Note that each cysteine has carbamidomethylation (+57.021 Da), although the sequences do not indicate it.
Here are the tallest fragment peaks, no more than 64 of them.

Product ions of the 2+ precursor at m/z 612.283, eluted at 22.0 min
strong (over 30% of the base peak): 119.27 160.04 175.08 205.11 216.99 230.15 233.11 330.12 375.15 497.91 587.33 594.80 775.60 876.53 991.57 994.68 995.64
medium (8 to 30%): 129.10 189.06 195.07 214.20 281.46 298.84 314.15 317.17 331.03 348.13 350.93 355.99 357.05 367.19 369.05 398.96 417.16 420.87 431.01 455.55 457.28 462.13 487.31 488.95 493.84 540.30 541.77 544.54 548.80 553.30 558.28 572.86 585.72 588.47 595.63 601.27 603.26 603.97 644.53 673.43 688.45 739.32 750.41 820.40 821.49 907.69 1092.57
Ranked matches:
1. MTDTSTPDTVR (confidence 99%)
Modified residues: none
Molecular formula: C48H82N14O21S
Matched intensity: 34%
Bonds covered: 8 of 10
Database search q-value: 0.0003
Protein: cysteine synthase (BK022_11395, A0A1S1P688)
Protein's organism: Methylorubrum extorquens
Order not fixed by the main ion series: P7-D8, T9-V10
What each peak is: y1 175.08 | a2 205.11 | b2 233.11 | b3-H2O 330.12 | b3 348.13 | y3 375.15 | y5 587.33 | y5 isotope 588.47 | parent-H2O++ 603.26 | y6 688.45 | y7 775.60 | y8 876.53 | y9 991.57 | y10 1092.57

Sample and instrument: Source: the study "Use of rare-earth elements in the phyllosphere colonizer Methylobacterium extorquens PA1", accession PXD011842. Sample species: Methylorubrum extorquens PA1. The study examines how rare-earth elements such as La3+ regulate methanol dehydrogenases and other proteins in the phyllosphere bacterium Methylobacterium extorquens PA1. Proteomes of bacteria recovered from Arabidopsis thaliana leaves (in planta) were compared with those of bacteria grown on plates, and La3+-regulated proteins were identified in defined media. Sample details: strain: PA1; material: bacterial cells. Enzyme used for proteolysis: trypsin. The instrument in this experiment was Orbitrap Fusion; ions were fragmented by HCD. MS2 resolution: low (0.5 m/z tolerance).